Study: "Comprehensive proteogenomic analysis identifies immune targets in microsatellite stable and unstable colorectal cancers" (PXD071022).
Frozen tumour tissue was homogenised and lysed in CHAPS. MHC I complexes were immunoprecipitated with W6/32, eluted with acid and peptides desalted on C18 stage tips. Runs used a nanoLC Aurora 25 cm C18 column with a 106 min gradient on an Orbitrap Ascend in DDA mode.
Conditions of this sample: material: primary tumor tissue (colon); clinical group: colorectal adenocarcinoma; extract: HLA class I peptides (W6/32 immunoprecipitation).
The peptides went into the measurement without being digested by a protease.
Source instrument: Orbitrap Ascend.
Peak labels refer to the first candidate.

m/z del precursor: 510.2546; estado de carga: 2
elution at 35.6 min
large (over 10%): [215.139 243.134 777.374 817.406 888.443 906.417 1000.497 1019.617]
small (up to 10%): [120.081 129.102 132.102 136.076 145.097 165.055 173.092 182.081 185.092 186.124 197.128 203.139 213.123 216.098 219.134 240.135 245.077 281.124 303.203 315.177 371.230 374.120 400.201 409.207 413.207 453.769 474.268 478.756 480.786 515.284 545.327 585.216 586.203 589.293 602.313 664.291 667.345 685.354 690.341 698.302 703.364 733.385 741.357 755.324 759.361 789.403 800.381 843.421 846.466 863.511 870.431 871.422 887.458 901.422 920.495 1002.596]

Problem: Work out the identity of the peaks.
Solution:
y1 132.10
y4 474.27
y5 589.29
y6 690.34
y7 777.37
y8 906.42
b2 243.13
y7-H2O 759.36
b4-H2O 413.21
a2 215.14

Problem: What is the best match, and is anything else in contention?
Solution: LESTDGERL
Confidence in the match: 0.99